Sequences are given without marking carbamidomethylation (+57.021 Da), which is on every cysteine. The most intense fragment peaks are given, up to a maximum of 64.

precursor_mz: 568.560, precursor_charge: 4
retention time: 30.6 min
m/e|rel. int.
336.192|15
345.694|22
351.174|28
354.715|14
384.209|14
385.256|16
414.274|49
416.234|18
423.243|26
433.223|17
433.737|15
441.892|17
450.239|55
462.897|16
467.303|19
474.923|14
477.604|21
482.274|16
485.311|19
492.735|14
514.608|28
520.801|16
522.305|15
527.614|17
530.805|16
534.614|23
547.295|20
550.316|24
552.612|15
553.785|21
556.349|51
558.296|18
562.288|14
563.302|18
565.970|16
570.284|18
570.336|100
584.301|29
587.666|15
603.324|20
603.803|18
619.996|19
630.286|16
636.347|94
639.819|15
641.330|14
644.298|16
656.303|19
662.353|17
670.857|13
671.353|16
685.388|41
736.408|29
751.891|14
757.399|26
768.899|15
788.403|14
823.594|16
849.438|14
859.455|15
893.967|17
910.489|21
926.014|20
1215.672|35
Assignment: SVVHVNVPVHFKNEEAAPGIK
Chance of being right: 99%
Formula: C103H163N29O29 | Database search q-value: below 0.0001 | Species: Brucella abortus | Neutral mass: 2270.211 Da
Identified fragments: y4 414.274, b4 423.243, y5 485.311, b5 522.305, y6 556.349, b17+++ 619.996, b6 636.347, y12-NH3++ 662.353, y12++ 670.857, b19+++ 671.353, y7 685.388, b15-H2O++ 849.438, b16++ 893.967, b11 1215.672

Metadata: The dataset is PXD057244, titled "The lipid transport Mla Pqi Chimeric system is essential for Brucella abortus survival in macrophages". Derived from Brucella abortus. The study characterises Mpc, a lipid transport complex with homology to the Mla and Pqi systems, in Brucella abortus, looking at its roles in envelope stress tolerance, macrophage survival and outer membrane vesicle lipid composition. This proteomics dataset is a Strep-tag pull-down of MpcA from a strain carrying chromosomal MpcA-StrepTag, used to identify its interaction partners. Experimental condition: material: cell lysate; extract: Strep-tag affinity pull-down of MpcA (MagStrep XT beads). Peptides were produced with trypsin as the protease. Spectrometer: timsTOF Pro.